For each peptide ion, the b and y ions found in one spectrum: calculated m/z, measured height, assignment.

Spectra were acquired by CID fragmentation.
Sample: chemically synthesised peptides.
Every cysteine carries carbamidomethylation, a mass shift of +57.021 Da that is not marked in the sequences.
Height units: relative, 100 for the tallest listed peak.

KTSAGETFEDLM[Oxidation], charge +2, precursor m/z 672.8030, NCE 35
230.150 2 b(2)
279.137 12 y(2)
317.182 2 b(3)
388.219 8 b(4)
394.164 13 y(3)
445.241 3 b(5)
476.225 4 b(9)^2
523.207 11 y(4)
533.738 4 b(10)^2
574.283 40 b(6)
590.280 20 b(11)^2
771.323 31 y(6)
822.399 28 b(8)
900.366 7 y(7)
951.442 35 b(9)
957.387 12 y(8)
1028.424 5 y(9)
1066.469 29 b(10)
1115.456 8 y(10)
1179.553 100 b(11)
1216.504 3 y(11)

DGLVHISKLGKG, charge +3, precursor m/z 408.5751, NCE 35
173.056 7 b(2)
187.624 2 y(4)^2
251.671 4 y(5)^2
261.156 4 y(3)
286.140 12 b(3)
295.187 5 y(6)^2
351.729 13 y(7)^2
374.240 10 y(4)
385.208 3 b(4)
420.259 43 y(8)^2
425.743 2 b(8)^2
469.793 100 y(9)^2
482.285 2 b(9)^2
502.335 2 y(5)
510.795 2 b(10)^2
522.267 2 b(5)
526.335 36 y(10)^2
554.846 19 y(11)^2
574.843 2 b(11)^2
589.367 7 y(6)
635.351 1 b(6)
702.451 8 y(7)

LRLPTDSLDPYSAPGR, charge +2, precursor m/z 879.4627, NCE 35
329.193 1 y(3)
696.404 38 b(6)
747.378 100 y(7)
862.405 3 y(8)
1011.547 88 b(9)
1062.521 28 y(10)
1375.649 2 y(13)
1429.732 2 b(13)
1488.733 2 y(14)

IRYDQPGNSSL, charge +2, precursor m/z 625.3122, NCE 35
219.134 4 y(2)
270.192 6 b(2)
306.166 3 y(3)
420.209 1 y(4)
472.733 6 b(8)^2
477.230 2 y(5)
516.249 10 b(9)^2
548.283 11 b(4)
559.765 17 b(10)^2
568.770 4 y(10)^2
574.283 93 y(6)
676.341 100 b(5)
702.342 6 y(7)
773.394 3 b(6)
830.416 5 b(7)
944.458 15 b(8)
980.432 7 y(9)
1031.490 10 b(9)
1118.522 2 b(10)

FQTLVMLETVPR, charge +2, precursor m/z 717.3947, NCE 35
272.172 48 y(2)
276.134 19 b(2)
371.240 31 y(3)
377.182 9 b(3)
472.288 51 y(4)
472.765 11 y(8)^2
490.266 8 b(4)
529.307 1 y(9)^2
579.831 1 y(10)^2
589.334 20 b(5)
601.330 45 y(5)
643.860 3 y(11)^2
833.459 20 b(7)
845.455 100 y(7)
944.523 61 y(8)
962.502 16 b(8)
1057.607 22 y(9)
1063.549 25 b(9)
1158.655 55 y(10)
1162.618 24 b(10)
1259.670 2 b(11)

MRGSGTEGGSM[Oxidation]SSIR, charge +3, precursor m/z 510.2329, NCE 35
175.119 14 y(1)
288.203 21 y(2)
305.155 14 y(5)^2
348.671 34 y(6)^2
360.161 41 b(7)^2
375.235 31 y(3)
377.182 34 y(7)^2
388.671 31 b(8)^2
405.692 97 y(8)^2
417.182 21 b(9)^2
432.202 7 b(4)
460.698 48 b(10)^2
462.267 83 y(4)
470.214 14 y(9)^2
489.224 38 b(5)
534.216 48 b(11)^2
577.732 21 b(12)^2
590.271 34 b(6)
609.302 48 y(5)
621.275 17 y(13)^2
677.790 31 b(14)^2
696.334 31 y(6)
699.326 3 y(14)^2
719.314 100 b(7)
753.356 28 y(7)
776.336 34 b(8)
810.377 41 y(8)
833.357 17 b(9)
920.389 7 b(10)

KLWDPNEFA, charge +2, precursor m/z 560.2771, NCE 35
237.123 22 y(2)
242.186 2 b(2)
366.166 1 y(3)
428.266 23 b(3)
442.219 15 b(7)^2
480.209 1 y(4)
515.753 100 b(8)^2
543.293 33 b(4)
577.262 20 y(5)
640.345 1 b(5)
692.289 21 y(6)
754.388 3 b(6)
878.368 3 y(7)
883.431 68 b(7)
1030.499 5 b(8)

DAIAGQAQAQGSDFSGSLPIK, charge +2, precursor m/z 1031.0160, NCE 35
300.155 2 b(3)
357.250 50 y(3)
371.193 3 b(4)
428.214 2 b(5)
470.334 15 y(4)
554.288 2 y(11)^2
556.273 10 b(6)
557.366 8 y(5)
614.387 17 y(6)
627.310 21 b(7)
653.836 1 y(13)^2
701.419 24 y(7)
753.383 5 y(15)^2
755.368 21 b(8)
817.413 5 y(16)^2
826.405 38 b(9)
845.923 34 y(17)^2
848.488 21 y(8)
881.442 73 y(18)^2
937.984 22 y(19)^2
954.464 44 b(10)
963.515 22 y(9)
973.503 14 y(20)^2
1011.485 14 b(11)
1050.547 21 y(10)
1098.517 10 b(12)
1107.568 100 y(11)
1213.544 11 b(13)
1235.627 40 y(12)
1306.664 60 y(13)
1360.613 10 b(14)
1434.722 29 y(14)
1447.645 7 b(15)
1504.666 3 b(16)
1505.759 32 y(15)
1591.698 9 b(17)
1633.818 1 y(16)
1690.839 8 y(17)
1704.782 42 b(18)
1761.877 3 y(18)
1914.919 5 b(20)